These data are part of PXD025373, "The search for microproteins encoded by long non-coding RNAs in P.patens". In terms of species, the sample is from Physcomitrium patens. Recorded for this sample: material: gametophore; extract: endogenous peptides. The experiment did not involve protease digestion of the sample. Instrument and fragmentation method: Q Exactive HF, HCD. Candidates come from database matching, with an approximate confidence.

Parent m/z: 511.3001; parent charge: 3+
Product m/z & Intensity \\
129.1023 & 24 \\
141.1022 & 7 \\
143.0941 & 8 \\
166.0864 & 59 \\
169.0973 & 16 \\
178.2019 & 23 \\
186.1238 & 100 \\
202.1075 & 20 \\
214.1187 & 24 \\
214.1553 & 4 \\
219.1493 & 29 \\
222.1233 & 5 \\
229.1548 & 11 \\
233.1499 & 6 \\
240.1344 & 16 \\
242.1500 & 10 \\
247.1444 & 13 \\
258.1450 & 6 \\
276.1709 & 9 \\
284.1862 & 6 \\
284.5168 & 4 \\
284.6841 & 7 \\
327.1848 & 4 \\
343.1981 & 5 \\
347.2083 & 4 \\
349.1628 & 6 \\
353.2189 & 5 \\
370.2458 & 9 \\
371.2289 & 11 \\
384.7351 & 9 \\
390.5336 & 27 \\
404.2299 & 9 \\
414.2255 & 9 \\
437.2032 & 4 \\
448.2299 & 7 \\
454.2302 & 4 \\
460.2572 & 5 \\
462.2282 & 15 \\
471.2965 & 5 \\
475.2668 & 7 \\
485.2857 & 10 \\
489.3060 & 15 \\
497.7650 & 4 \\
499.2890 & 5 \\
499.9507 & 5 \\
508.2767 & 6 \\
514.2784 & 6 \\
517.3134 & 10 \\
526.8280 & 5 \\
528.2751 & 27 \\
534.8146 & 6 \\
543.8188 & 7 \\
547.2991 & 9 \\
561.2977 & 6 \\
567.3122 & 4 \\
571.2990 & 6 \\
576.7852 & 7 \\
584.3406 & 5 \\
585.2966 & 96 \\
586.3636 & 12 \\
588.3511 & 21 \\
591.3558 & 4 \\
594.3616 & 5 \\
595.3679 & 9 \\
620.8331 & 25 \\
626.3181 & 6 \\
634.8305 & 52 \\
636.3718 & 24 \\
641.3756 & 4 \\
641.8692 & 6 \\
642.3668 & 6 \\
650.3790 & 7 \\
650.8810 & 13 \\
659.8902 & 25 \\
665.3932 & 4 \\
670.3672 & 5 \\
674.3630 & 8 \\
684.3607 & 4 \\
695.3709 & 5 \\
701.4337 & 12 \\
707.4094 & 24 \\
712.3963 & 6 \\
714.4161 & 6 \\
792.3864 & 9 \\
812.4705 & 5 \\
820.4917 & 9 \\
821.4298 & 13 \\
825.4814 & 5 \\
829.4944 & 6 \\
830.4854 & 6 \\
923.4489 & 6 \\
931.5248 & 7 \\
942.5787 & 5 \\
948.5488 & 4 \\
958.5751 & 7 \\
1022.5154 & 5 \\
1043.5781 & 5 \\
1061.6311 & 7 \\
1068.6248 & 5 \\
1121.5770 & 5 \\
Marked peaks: 233.1499 = y2, 489.3060 = y4, 636.3718 = y5, 707.4094 = y6, 820.4917 = y7, 948.5488 = y8, 1061.6311 = y9, 595.3679 = y10^2+, 659.8902 = y11^2+, 214.1187 = b2, 584.3406 = b5, 712.3963 = b6, 825.4814 = b7, 1043.5781 = b9, 650.3790 = b11^2+, 343.1981 = y3-H2O, 471.2965 = y4-H2O, 931.5248 = y8-NH3, 586.3636 = y10-H2O^2+, 650.8810 = y11-H2O^2+, 454.2302 = b4-NH3, 567.3122 = b5-NH3, 695.3709 = b6-NH3, 641.3756 = b11-H2O^2+, 641.8692 = b11-NH3^2+, 186.1238 = a2, 347.2083 = internal AFK, 353.2189 = internal EKI-H2O, 370.2458 = internal KIQ, 371.2289 = internal EKI, 404.2299 = internal FKQ, 460.2572 = internal QLAF, 475.2668 = internal AFKQ, 499.2890 = internal EKIQ, 517.3134 = internal FKQI, 642.3668 = b11-NH3^2+ isotope
Sequence: NVEKIQLAFKQIT, almost certain
Modifications: none
Error: +1.0 ppm
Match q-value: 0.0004
Taxon: Physcomitrium patens
Order not shown by the fragments: N1-V2, K10-Q11, I12-T13